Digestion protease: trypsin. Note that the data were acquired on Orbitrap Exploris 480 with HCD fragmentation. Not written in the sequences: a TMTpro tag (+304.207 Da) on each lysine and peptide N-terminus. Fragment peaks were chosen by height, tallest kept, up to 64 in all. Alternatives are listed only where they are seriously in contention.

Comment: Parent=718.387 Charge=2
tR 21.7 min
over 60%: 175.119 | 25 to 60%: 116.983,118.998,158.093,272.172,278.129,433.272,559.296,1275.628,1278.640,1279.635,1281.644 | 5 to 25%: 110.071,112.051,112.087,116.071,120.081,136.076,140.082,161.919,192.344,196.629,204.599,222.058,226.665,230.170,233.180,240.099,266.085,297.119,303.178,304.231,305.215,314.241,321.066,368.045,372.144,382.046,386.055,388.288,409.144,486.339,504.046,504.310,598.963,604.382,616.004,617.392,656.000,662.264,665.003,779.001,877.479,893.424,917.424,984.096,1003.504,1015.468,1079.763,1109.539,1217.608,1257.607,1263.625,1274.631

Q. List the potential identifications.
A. QALMEQQQR
Reliability: very strong
Runners-up: none found

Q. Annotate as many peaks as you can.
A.
* 112.09 = imm(R-NH3)
* 158.09 = y1-NH3
* 175.12 = y1
* 303.18 = y2
* 305.22 = whole tag
* 433.27 = b1
* 504.31 = b2
* 559.30 = y4
* 617.39 = b3
* 877.48 = b5
* 1003.50 = y8

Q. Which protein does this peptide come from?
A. Intersectin-2 (ITSN2, Q9NZM3), residues 383 to 391.

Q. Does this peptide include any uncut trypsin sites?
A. Count: 0.

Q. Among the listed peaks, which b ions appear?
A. b1, b2, b3 and b5.

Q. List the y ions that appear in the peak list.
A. y1, y2, y4 and y8.